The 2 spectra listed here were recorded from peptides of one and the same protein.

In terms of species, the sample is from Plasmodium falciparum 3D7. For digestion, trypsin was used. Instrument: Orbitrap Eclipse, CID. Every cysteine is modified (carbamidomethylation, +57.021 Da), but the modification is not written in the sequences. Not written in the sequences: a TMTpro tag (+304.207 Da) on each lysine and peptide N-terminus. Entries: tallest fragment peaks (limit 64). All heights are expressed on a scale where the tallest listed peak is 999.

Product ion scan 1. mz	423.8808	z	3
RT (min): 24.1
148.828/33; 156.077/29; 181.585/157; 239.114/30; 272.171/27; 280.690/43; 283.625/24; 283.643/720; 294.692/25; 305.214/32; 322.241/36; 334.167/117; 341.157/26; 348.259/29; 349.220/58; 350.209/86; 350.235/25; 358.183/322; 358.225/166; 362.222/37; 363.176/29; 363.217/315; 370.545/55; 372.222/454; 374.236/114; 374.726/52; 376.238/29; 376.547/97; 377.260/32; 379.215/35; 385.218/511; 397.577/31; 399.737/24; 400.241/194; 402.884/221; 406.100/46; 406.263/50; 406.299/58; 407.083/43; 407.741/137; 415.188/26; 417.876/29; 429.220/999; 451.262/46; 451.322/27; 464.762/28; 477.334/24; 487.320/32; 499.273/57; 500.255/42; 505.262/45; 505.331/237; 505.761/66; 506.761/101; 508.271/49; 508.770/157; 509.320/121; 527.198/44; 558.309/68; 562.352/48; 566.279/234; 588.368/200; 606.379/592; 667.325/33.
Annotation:
y4 527.198
b2 505.331
b3 606.379
b4++ 372.222
b5++ 407.741
b6++ 464.762
y3-H3PO4 358.183
y4-H3PO4 429.220
y5-H3PO4 566.279
y5-H3PO4++ 283.643
y6-H3PO4 667.325
y6-H3PO4++ 334.167
b2-H2O 487.320
b3-H2O 588.368
b4-H2O++ 363.217
b7-H3PO4++ 499.273
a2 477.334
precursor-H2O+++ 417.876
int. TH 239.114
intact tag 305.214
Candidate peptides: {"SLTHANS[Phospho]R": 0.99}

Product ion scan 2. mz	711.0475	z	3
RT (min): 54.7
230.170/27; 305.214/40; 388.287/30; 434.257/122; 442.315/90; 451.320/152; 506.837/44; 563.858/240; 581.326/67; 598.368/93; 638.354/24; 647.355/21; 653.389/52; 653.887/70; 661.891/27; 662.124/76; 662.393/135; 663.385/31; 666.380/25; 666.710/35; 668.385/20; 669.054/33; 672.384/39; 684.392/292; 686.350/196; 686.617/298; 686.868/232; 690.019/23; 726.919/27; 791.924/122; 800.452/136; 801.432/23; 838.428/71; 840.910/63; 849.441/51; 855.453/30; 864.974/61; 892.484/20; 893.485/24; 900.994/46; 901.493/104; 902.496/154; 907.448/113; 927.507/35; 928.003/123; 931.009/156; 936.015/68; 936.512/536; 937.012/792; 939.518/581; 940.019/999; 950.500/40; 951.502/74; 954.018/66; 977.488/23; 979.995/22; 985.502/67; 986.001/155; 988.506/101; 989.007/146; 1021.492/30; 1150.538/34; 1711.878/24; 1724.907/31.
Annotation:
y1 451.320
y2++ 442.315
y3++ 506.837
y4++ 563.858
y5++ 647.355
y8++ 849.441
b1 434.257
b2 581.326
b4 838.428
b8++ 840.910
y5-H3PO4++ 598.368
y5-H2O++ 638.354
y6-H3PO4++ 662.393
y7-H3PO4++ 726.919
y8-H3PO4++ 800.452
b5-H3PO4 907.448
b6-H3PO4 1021.492
b7-H3PO4 1150.538
b8-H3PO4++ 791.924
intact tag 305.214
Candidate peptides: {"EFEQS[Phospho]NEKK": 0.99}

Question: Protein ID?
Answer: Protein CINCH (PF3D7_0407800, Q9U0K8).